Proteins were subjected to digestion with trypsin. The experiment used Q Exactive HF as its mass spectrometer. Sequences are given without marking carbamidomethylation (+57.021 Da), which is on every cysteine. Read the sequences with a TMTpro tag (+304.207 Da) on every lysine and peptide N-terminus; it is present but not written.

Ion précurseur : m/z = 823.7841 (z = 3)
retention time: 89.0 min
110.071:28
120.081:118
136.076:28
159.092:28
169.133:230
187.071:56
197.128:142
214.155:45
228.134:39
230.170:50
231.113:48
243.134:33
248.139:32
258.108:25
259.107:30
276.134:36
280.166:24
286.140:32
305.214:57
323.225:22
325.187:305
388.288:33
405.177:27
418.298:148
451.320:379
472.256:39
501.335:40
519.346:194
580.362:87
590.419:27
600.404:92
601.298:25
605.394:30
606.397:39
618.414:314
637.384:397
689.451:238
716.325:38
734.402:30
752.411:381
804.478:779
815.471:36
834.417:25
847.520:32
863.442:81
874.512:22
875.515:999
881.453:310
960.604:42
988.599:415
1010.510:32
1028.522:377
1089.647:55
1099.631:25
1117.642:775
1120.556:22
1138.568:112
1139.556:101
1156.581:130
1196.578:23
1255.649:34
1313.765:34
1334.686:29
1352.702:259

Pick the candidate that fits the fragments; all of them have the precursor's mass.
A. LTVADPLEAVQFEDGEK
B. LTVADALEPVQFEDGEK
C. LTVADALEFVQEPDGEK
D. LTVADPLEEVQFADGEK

Candidate B, LTVADALEPVQFEDGEK. The matched b and y ions number 14 for A, 18 for B, 13 for C and 9 for D.

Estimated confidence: 0.99
Peak labels: 875.515: b6, 804.478: b5, 1117.642: b8, 988.599: b7, 637.384: y3, 752.411: y4, 451.320: y1, 1028.522: y6, 618.414: b3, 881.453: y5, 325.187: internal-PVQ, 1352.702: y9, 689.451: b4, 169.133: internal-PV-CO, 519.346: b2, 418.298: b1, 197.128: internal-PV, 1156.581: y7, 120.081: imm. F, 1138.568: y7-H2O, 1139.556: y7-NH3, 600.404: b3-H2O, 580.362: y2, 863.442: y5-H2O, 305.214: whole tag, 187.071: internal-AD, 1089.647: a8, 960.604: a7, 501.335: b2-H2O, 472.256: internal-PVQF, 228.134: internal-VQ, 716.325: internal-PVQFED, 276.134: internal-QF, 1255.649: y8, 1313.765: b10, 243.134: internal-LE, 1010.510: y6-H2O, 248.139: internal-QF-CO, 286.140: internal-VAD, 847.520: a6, 734.402: y4-H2O, 1334.686: y9-H2O, 405.177: internal-QFE, 590.419: a3, 601.298: internal-PVQFE, 1099.631: b8-H2O, 258.108: internal-ADA